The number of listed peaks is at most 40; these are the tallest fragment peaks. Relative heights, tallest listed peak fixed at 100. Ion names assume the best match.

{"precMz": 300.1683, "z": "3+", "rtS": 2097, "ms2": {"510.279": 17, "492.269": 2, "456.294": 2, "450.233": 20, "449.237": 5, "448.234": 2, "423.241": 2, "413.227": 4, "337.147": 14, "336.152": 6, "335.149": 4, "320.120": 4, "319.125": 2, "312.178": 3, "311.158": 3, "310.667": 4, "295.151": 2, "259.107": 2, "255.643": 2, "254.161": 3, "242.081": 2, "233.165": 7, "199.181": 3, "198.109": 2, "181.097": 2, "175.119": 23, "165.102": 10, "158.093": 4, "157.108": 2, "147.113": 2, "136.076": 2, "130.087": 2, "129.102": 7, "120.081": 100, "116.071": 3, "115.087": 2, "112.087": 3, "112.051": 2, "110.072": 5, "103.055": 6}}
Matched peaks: 110.072 [immonium H], 112.087 [immonium R-NH3], 120.081 [immonium F], 157.108 [y1-H2O], 158.093 [y1-NH3], 175.119 [y1], 198.109 [y3-H2O++], 233.165 [a2], 255.643 [y4++], 295.151 [y2-NH3], 310.667 [y5-H2O++], 311.158 [y5-NH3++], 312.178 [y2], 413.227 [y3], 492.269 [y4-H2O], 510.279 [y4]
First choice: LFQPTHR
Assignment confidence: 0.99
Other candidates: none in contention
Modifications: none; Calculated monoisotopic mass: 897.4821 Da; Bond coverage: 4 of 6; Source protein: Lactoperoxidase (LPO, P22079); Protein positions: 538-544; Order taken from the database: L1-Q3

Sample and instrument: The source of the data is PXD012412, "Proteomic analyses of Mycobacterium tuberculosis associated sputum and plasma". The study's record names Mycobacterium tuberculosis and Homo sapiens. Proteins were subjected to digestion with trypsin. Measured on Q Exactive (HCD).